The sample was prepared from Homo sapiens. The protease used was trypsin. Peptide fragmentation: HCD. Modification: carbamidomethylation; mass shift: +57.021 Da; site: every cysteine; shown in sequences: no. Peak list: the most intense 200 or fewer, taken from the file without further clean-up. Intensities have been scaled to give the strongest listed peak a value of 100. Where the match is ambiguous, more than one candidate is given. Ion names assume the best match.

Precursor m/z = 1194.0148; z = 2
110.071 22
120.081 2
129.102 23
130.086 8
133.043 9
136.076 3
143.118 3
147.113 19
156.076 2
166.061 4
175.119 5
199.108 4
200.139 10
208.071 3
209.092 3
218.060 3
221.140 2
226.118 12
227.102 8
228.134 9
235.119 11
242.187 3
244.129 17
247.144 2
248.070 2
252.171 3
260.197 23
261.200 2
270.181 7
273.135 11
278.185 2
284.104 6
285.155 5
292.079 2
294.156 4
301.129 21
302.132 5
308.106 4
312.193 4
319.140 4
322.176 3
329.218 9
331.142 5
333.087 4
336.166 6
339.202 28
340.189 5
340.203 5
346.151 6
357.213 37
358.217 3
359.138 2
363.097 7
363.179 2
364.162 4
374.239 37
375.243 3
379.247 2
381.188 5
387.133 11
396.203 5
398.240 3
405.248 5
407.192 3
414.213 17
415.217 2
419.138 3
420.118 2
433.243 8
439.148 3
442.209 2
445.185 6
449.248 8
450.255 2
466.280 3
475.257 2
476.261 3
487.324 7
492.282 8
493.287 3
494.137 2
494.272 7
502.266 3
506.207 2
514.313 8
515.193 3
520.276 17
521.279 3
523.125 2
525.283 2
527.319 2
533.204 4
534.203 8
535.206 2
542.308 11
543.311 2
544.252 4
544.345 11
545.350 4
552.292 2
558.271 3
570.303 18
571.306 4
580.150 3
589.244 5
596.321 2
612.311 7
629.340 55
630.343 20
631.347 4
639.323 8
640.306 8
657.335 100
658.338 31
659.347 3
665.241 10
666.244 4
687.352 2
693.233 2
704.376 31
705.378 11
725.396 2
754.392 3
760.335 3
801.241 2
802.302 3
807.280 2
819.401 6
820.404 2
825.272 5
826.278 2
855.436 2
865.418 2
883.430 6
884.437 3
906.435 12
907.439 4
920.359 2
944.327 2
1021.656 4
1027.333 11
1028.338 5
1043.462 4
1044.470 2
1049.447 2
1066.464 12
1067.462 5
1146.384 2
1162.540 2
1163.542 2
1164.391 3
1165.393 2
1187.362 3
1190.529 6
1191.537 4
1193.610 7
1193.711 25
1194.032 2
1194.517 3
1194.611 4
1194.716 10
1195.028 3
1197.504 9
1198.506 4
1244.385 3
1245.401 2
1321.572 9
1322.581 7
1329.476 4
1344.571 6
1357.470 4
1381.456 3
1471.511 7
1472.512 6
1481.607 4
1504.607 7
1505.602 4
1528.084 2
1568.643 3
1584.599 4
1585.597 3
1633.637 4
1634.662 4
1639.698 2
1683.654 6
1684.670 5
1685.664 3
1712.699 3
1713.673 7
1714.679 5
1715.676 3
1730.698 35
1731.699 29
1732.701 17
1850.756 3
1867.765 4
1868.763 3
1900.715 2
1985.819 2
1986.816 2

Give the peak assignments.
ion	m/z
y1 +K	147.11
y2 +L	260.20
y3 +N	374.24
y4 +L	487.32
y5 +G	544.35
y6 +C	704.38
y7 +D	819.40
y8 +S	906.44
y9 +C	1066.46
y10 +M	1197.50
y11 +F	1344.57
y12 +C	1504.61
y13 +E	1633.64
y14 +P	1730.70
y15 +H	1867.77
b2 +DK	244.13
b3 +L	357.21
b4 +Y	520.28
b5 +H	657.34
b6 +P	754.39
b7 +E	883.43
b8 +C	1043.46
b9 +F	1190.53
b10 +M	1321.57
b11 +C	1481.61
b12 +S	1568.64
b13 +D	1683.65
b15 +CG	1900.72
y1-H2O	129.10
y1-NH3	130.09
y2-H2O	242.19
y5-NH3	527.32
y6-NH3	687.35
y9-NH3	1049.45
y14-H2O	1712.70
y14-NH3	1713.67
b2-H2O	226.12
b2-NH3	227.10
b3-H2O	339.20
b3-NH3	340.19
b4-H2O	502.27
b5-H2O	639.32
b5-NH3	640.31
b7-H2O	865.42
a3	329.22
a4	492.28
a5	629.34
a7	855.44
a9	1162.54
internal-LN-CO	200.14
internal-CG	218.06
internal-LN	228.13
internal-HP	235.12
internal-CS	248.07
internal-YH-CO	273.14
internal-GLN	285.16
internal-MC	292.08
internal-YH	301.13
internal-CF	308.11
internal-CGL	331.14
internal-DCG	333.09
internal-HPE-H2O	346.15
internal-CSD	363.10
internal-HPE	364.16
internal-PEC	387.13
internal-GLNL	398.24
internal-KLY	405.25
internal-LYH	414.21
internal-SDCG	420.12
internal-CFM	439.15
internal-CGLN	445.19
internal-MCSD	494.14
internal-CSDC	523.13
internal-PECF	534.20
internal-KLYH	542.31
internal-PECFM	665.24
internal-PECFMC	825.27
immonium H	110.07
immonium F	120.08
immonium C(cam)	133.04
immonium Y	136.08
y2 iso1	261.20
internal-YH iso1	302.13
b3-H2O iso1	340.20
b3 iso1	358.22
y3 iso1	375.24
internal-LYH iso1	415.22
a4 iso1	493.29
b4 iso1	521.28
internal-PECF iso1	535.21
internal-KLYH iso1	543.31
y5 iso1	545.35
a5 iso1	630.34
a5 iso2	631.35
b5 iso1	658.34
b5 iso2	659.35
internal-PECFM iso1	666.24
y6 iso1	705.38
y7 iso1	820.40
internal-PECFMC iso1	826.28
b7 iso1	884.44
y8 iso1	907.44
b8 iso1	1044.47
y9 iso1	1067.46
a9 iso1	1163.54
b9 iso1	1191.54
y10 iso1	1198.51
b10 iso1	1322.58
y12 iso1	1505.60
b13 iso1	1684.67
b13 iso2	1685.66
y14-NH3 iso1	1714.68
y14-NH3 iso2	1715.68
y14 iso1	1731.70
y14 iso2	1732.70
y15 iso1	1868.76

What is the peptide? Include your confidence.
DKLYHPECFMCSDCGLNLK [99%]

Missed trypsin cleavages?
Total missed: 1 (after K2).

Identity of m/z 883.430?
Ion: b7. m/z: 883.430. Corresponds to the first 7 residues (DKLYHPE), charge 1+.

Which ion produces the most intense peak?
The ion at m/z 657.335 is b5, corresponding to the first 5 residues (DKLYH), charge 1+.